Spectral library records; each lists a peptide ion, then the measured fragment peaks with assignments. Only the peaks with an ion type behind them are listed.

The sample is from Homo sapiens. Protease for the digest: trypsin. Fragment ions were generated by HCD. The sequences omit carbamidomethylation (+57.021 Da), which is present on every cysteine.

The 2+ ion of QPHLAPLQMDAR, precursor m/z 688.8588
[110.072, 190] (imm. H), [175.119, 210] (y1), [208.108, 308] (b2-H2O), [246.156, 607] (y2), [346.151, 259] (b3-NH3), [459.236, 306] (b4-NH3)
[530.273, 341] (b5-NH3), [576.305, 571] (y10^2), [679.855, 792] (p-H2O^2), [680.353, 842] (p-NH3^2), [830.421, 999] (y7), [901.458, 824] (y8)
[1014.543, 292] (y9), [1151.602, 347] (y10)
Confidence in the match: 99%

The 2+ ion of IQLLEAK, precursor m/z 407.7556
[129.103, 474] (y1-H2O), [147.113, 317] (y1), [214.155, 754] (a2), [218.150, 471] (y2), [224.139, 581] (b2-H2O), [225.123, 400] (b2-NH3)
[242.150, 515] (b2), [329.184, 217] (y3-H2O), [342.208, 145] (y6-H2O^2), [347.192, 149] (y3), [355.234, 154] (b3), [460.276, 204] (y4)
[573.363, 999] (y5), [684.393, 441] (y6-NH3), [701.420, 440] (y6)
Confidence in the match: 99%

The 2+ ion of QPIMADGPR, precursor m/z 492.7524
[101.072, 194] (a1), [175.119, 263] (y1), [208.108, 354] (b2-H2O), [209.093, 217] (b2-NH3), [329.193, 832] (y3), [444.221, 233] (y4)
[483.746, 999] (p-H2O^2), [515.258, 460] (y5), [638.298, 195] (b6-H2O), [646.299, 504] (y6), [759.381, 451] (y7)
Confidence in the match: 99%

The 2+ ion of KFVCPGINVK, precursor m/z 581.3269
[120.081, 106] (imm. F), [129.103, 999] (y1-H2O), [130.087, 124] (y1-NH3), [147.113, 281] (y1), [246.182, 119] (y2), [276.171, 156] (b2)
[360.225, 117] (y3), [627.384, 677] (y6), [787.414, 373] (y7), [886.483, 424] (y8), [916.477, 129] (b8), [1033.555, 349] (y9)
Confidence in the match: 99%